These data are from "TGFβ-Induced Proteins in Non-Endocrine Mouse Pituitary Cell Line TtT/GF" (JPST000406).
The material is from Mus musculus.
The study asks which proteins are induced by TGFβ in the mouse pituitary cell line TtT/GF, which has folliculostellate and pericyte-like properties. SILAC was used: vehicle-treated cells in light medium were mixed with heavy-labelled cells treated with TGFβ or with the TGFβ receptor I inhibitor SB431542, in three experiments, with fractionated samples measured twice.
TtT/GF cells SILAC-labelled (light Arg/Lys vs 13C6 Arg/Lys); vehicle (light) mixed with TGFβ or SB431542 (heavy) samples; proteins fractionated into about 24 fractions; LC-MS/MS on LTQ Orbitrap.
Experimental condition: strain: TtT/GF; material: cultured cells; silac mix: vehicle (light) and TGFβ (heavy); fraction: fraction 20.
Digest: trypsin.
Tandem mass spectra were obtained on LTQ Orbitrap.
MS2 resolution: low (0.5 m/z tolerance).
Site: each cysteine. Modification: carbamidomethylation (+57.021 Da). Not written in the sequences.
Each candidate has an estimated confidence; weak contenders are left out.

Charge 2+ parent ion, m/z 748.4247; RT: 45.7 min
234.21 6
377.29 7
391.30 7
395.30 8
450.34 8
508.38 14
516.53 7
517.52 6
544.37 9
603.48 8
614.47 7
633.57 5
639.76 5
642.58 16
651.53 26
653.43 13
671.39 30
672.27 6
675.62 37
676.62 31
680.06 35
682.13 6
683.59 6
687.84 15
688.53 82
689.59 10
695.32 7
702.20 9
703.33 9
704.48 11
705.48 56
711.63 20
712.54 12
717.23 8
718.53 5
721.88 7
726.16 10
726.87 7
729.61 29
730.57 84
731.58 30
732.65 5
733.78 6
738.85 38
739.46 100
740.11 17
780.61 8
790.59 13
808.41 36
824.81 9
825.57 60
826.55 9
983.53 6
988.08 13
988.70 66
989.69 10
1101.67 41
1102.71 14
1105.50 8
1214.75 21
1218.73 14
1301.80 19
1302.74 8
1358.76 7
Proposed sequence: HGSIIYHPSLLPR(+6.02) - very high
Precursor error: -3.6 ppm; Bond coverage: 9 of 12; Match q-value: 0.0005; Observed mass: 1494.835 Da
Peak labels: 391.30: y3+ | 688.53: y6+ | 825.57: y7+ | 988.70: y8+ | 1101.67: y9+ | 1214.75: y10+ | 1301.80: y11+ | 651.53: y11++ | 1358.76: y12+ | 680.06: y12++ | 395.30: b4+ | 508.38: b5+ | 671.39: b6+ | 808.41: b7+ | 1105.50: b10+ | 1218.73: b11+ | 642.58: y11-H2O++ | 377.29: b4-H2O+ | 653.43: b6-H2O+ | 739.46: precursor-H2O++ | 672.27: b6+ isotope | 689.59: y6+ isotope | 826.55: y7+ isotope | 989.69: y8+ isotope | 1102.71: y9+ isotope | 1302.74: y11+ isotope